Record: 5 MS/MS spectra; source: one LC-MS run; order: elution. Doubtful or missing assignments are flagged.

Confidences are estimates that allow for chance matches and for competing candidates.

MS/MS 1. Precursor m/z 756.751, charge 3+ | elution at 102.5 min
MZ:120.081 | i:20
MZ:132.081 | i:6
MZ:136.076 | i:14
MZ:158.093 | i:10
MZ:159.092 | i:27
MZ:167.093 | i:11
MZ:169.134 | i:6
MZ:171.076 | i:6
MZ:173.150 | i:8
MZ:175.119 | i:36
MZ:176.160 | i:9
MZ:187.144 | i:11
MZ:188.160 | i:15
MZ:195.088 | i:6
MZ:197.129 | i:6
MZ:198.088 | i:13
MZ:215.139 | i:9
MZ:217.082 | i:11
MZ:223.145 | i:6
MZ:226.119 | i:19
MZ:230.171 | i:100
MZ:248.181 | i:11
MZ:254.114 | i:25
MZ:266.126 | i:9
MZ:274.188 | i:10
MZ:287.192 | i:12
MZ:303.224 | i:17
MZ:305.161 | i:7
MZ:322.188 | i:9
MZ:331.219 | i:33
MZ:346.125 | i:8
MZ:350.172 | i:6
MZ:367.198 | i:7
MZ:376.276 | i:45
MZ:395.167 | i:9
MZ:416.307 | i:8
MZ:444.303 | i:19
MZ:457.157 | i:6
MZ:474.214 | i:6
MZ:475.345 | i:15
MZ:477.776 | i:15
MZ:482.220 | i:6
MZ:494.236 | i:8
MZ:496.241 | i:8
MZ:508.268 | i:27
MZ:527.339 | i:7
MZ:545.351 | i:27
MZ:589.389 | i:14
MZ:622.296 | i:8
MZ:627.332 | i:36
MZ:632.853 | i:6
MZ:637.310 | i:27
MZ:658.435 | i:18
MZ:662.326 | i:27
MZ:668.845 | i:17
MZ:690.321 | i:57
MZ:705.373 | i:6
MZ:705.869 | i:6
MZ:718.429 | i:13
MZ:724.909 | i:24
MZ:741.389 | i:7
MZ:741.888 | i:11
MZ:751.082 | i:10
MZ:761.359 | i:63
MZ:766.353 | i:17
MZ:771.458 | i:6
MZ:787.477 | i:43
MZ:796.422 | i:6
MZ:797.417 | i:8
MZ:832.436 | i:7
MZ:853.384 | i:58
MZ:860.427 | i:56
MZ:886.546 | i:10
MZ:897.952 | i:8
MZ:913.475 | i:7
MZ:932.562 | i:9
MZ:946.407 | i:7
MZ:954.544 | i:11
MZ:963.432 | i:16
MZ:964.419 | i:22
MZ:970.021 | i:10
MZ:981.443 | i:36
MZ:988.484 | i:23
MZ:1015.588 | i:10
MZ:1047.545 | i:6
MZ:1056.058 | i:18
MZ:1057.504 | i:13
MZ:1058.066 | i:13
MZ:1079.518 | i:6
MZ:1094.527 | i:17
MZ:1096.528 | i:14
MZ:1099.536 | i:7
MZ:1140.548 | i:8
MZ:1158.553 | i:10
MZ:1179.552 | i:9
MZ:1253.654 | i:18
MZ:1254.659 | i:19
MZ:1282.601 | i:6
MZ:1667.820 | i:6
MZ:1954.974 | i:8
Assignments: whole tag at 230.171, y1 at 376.276, b5 at 787.477, y9++ at 627.332, b1 at 331.219, b3 at 545.351, y9 iso1 at 1254.659, b2 at 444.303, b4 at 658.435, y9 at 1253.654, a1 at 303.224, y2 at 475.345, y6++ at 477.776, y3 at 589.389, y11++ iso1 at 741.888, y6 at 954.544, precursor-NH3+++ at 751.082, b6 at 886.546, b7 at 1015.588, a2 at 416.307, y11++ at 741.389, b3-H2O at 527.339
Peptide: [TMT6plex]-TITLEVEPSDTIENVK[TMT6plex] + a sodium ion in place of a proton (+21.982 Da) (site open)
Confidence: 90%

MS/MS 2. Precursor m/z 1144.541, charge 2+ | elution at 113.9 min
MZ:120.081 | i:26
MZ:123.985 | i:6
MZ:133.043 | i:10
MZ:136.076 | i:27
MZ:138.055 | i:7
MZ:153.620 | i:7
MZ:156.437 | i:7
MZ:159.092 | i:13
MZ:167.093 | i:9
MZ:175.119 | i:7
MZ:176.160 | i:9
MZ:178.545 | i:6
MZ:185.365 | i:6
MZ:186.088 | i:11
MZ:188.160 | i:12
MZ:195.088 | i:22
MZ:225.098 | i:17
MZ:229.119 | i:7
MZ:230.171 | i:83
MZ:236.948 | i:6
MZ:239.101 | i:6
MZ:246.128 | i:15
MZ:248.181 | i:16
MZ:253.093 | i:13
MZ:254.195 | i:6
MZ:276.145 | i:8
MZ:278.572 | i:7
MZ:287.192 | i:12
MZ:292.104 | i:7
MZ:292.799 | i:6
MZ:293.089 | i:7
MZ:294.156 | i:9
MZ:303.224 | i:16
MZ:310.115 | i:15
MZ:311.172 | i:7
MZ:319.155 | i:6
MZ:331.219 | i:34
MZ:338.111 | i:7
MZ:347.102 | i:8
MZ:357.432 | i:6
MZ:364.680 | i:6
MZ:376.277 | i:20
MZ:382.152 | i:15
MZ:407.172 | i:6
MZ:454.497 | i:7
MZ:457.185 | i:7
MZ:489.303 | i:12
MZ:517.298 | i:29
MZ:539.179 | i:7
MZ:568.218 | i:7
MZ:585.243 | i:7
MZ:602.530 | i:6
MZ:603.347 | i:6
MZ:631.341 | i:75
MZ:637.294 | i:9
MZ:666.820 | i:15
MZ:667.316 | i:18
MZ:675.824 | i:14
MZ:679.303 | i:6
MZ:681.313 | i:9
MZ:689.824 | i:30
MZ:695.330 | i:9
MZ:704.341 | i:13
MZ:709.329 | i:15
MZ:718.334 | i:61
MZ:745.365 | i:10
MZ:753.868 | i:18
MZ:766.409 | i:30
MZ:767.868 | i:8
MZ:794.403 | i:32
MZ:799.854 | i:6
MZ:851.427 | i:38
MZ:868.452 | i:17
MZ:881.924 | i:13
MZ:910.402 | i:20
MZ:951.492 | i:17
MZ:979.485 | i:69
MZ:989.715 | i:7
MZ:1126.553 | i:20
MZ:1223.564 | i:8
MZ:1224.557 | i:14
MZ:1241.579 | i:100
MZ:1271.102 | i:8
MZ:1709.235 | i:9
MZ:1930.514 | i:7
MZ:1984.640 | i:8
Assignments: b8 at 1241.579, whole tag at 230.171, b3 at 631.341, b6 at 979.485, b10++ at 718.334, b5 at 851.427, b1 at 331.219, b4 at 794.403, a4 at 766.409, b9++ at 689.824, b2 at 517.298, imm Y at 136.076, imm F at 120.081, internal HG at 195.088, b7 at 1126.553, a6 at 951.492, internal DH-CO at 225.098, a1 at 303.224, internal DHG at 310.115, b10-H2O++ at 709.329, b8-NH3 at 1224.557, b13++ at 881.924, internal DH at 253.093, imm W at 159.092, a2 at 489.303, internal GQ at 186.088, imm C(cam) at 133.043, b9-NH3++ at 681.313, internal HGV at 294.156, internal HG-CO at 167.093, b11++ at 767.868, b8-H2O at 1223.564, internal DAC[Carbamidomethyl] at 347.102, internal FDHG at 457.185, internal LD at 229.119, a3 at 603.347
Peptide: [TMT6plex]-TWNYGQFDHGVLDAC[Carbamidomethyl]LY
Confidence: 99%

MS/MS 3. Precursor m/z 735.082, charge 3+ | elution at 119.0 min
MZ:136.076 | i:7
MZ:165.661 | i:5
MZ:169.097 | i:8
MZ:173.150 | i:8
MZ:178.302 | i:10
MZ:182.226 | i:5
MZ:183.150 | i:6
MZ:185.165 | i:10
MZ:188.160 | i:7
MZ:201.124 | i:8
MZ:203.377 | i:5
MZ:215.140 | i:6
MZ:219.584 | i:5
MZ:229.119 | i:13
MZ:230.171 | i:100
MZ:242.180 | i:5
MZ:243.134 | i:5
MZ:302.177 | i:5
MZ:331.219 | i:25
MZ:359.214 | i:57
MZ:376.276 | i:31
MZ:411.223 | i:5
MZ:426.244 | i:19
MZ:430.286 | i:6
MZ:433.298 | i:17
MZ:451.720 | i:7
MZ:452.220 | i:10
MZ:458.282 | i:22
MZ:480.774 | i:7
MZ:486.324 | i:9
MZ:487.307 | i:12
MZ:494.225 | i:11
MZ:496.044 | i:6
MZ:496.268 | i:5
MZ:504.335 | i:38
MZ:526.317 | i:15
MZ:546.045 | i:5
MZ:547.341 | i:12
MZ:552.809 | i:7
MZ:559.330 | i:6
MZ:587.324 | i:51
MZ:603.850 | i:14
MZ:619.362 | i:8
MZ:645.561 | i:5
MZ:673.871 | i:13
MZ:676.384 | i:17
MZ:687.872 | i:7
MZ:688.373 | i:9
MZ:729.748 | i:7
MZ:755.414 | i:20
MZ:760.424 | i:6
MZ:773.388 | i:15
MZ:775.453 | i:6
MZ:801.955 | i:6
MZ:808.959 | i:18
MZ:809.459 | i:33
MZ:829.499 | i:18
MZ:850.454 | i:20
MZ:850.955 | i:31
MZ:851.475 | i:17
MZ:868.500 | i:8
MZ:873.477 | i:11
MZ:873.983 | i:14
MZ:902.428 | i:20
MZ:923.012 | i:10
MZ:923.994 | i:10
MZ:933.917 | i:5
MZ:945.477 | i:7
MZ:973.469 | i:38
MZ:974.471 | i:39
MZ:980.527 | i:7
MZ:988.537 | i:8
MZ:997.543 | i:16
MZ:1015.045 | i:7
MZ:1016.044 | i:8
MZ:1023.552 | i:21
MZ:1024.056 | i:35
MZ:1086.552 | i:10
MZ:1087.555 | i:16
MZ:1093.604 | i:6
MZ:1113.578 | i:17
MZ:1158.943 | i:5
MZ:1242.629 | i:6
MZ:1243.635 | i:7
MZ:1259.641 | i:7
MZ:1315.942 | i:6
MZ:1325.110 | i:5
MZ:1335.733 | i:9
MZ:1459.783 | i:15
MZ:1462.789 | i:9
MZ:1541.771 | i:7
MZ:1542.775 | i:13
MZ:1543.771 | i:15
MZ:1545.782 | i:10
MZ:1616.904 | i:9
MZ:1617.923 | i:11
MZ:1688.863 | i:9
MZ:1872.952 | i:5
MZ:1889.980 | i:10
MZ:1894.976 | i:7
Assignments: whole tag at 230.171, b1 at 359.214, b3 at 587.324, y2 at 504.335, y12++ iso1 at 809.459, y1 at 376.276, a1 at 331.219, b2 at 458.282, b5 at 755.414, y12++ at 808.959, y5 at 829.499, b7 at 997.543, y8++ at 603.850, y13++ iso1 at 873.983, y2-NH3 at 487.307, y13++ at 873.477, y14++ at 923.012, y2-H2O at 486.324, y9 at 1335.733, y12 at 1616.904, b6 at 868.500, y3 at 619.362, y6 at 980.527, a3 at 559.330, a2 at 430.286, y11++ at 760.424, y7 at 1093.604, internal EPAL at 411.223
Peptide: [TMT6plex]-EVEPALELLEPIDQK[TMT6plex], carrying a sodium ion in place of a proton (+21.982 Da) at an undetermined site
Confidence: 90%

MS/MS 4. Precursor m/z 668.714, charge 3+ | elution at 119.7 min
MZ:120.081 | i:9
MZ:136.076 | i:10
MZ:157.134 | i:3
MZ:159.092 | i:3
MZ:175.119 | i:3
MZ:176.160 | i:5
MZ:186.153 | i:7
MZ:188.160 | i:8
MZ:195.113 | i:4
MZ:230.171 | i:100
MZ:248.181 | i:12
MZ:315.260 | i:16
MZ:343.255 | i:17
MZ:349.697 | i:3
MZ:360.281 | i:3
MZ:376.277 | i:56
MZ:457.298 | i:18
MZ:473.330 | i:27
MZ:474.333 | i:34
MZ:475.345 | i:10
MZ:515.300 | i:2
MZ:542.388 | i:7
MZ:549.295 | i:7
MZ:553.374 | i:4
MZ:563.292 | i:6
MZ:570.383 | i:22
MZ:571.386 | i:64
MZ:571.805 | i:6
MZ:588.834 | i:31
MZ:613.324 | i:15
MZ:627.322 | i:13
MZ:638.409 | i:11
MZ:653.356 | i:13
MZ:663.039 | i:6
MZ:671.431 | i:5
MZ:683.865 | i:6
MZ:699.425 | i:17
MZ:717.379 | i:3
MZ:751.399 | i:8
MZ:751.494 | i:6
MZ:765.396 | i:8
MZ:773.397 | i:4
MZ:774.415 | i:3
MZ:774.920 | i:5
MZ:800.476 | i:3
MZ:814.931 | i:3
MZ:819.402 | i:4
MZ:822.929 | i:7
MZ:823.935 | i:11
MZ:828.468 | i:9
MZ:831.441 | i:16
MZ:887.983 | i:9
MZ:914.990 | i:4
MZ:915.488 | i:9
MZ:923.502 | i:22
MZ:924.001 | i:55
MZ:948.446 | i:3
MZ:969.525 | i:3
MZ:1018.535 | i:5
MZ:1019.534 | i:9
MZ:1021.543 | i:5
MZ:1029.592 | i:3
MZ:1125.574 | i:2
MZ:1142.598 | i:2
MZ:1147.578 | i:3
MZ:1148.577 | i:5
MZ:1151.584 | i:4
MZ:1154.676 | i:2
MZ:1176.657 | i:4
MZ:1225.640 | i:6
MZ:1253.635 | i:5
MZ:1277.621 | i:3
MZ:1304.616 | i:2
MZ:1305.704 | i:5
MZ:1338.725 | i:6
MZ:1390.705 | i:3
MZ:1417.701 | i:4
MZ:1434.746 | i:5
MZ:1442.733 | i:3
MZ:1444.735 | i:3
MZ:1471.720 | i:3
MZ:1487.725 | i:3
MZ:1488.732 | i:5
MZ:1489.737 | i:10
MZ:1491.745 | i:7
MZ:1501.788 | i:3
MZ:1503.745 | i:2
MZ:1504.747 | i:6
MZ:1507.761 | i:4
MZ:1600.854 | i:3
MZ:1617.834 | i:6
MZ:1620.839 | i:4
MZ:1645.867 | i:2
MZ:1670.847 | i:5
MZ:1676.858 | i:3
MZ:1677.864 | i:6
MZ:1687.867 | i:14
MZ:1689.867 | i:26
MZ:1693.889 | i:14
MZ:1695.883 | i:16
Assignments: no assignments
Peptide: none found

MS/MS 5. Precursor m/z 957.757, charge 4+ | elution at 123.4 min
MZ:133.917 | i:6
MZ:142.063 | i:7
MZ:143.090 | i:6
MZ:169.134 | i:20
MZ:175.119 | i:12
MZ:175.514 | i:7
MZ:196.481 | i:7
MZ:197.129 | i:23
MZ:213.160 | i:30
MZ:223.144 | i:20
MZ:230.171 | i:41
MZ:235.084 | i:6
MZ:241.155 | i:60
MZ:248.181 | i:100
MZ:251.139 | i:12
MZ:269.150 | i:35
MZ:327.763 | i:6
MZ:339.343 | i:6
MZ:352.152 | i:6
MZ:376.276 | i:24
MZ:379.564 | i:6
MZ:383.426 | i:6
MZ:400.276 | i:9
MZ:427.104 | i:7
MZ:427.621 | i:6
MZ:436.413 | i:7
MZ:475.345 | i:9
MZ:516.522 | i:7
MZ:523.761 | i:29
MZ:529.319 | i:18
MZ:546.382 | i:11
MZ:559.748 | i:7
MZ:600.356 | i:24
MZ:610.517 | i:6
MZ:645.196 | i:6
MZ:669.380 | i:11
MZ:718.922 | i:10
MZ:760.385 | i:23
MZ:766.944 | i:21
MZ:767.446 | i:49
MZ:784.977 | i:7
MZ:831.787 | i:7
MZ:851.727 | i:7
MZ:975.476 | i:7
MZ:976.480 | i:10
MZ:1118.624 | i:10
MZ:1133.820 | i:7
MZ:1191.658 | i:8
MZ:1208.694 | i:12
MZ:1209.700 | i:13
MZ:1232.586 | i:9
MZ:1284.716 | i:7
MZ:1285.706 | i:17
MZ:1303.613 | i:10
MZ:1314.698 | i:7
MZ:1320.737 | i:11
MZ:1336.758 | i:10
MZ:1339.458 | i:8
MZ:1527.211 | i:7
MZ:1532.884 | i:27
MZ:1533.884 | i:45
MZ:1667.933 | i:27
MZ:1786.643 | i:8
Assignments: whole tag at 230.171, y1 at 376.276, b4 at 600.356, b5 at 760.385, b3 at 529.319, y3 at 546.382, b11 at 1303.613, b7 iso1 at 976.480, y2 at 475.345, b2 at 400.276, b10 at 1232.586, b7 at 975.476
Peptide: [TMT6plex]-GIEAC[Carbamidomethyl]TNAADALLQC[Carbamidomethyl]MNVALRP[Oxidation]GHDMLLAVK[TMT6plex] with an M+1 precursor
Confidence: 45%
Alternatives: [TMT6plex]-GIEAC[Carbamidomethyl]TNAADALLQC[Carbamidomethyl]MNVALRPGHDM[Oxidation]LLAVK[TMT6plex] with an M+1 precursor [35%]; [TMT6plex]-GIEAC[Carbamidomethyl]TNAADALLQC[Carbamidomethyl]M[Oxidation]NVALRPGHDMLLAVK[TMT6plex] with an M+1 precursor [10%]

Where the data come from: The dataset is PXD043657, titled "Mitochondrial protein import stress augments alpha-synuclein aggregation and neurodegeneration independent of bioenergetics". Sampled organism(s): Mus musculus. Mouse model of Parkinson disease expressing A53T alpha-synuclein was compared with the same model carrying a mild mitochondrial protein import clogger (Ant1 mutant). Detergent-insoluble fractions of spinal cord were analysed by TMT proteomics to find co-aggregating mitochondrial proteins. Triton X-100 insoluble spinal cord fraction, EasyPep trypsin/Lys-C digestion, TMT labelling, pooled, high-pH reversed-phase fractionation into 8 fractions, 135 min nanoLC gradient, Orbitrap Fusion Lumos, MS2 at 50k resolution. Sample details: material: spinal cord, Triton X-100 insoluble fraction; extract: 0.5% Triton X-100 insoluble fraction. Enzyme: trypsin. Spectrometer: Orbitrap Fusion Lumos.